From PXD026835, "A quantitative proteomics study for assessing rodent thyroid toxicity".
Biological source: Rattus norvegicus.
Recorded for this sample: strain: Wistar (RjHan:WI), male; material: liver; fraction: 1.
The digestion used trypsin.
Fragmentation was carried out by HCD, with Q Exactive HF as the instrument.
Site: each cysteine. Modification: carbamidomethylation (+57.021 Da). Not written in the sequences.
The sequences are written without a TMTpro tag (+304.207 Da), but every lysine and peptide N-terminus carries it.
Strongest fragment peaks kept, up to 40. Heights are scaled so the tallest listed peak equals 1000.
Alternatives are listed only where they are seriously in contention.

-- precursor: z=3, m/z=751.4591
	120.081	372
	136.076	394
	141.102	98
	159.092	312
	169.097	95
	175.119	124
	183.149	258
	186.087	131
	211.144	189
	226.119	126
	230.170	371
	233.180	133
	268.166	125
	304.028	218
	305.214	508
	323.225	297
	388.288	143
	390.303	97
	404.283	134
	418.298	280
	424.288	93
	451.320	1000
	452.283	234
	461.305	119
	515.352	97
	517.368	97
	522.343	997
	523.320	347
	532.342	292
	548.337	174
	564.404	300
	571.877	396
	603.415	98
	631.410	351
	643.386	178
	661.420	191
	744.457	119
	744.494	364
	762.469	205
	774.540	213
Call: GVSLTLM(+15.99)LVDEPLLK
Confidence in the match: high, 90%
Could also be: none
Organism: Rattus norvegicus
Precursor neutral mass: 2251.355 Da
Identified fragments:
| m/z | ion |
|---|---|
| 305.21 | intact tag |
| 451.32 | y1 |
| 461.31 | b2 |
| 548.34 | b3 |
| 564.40 | y2 |
| 661.42 | b4 |
| 744.46 | b5-H2O |
| 762.47 | b5 |
| 774.54 | y4 |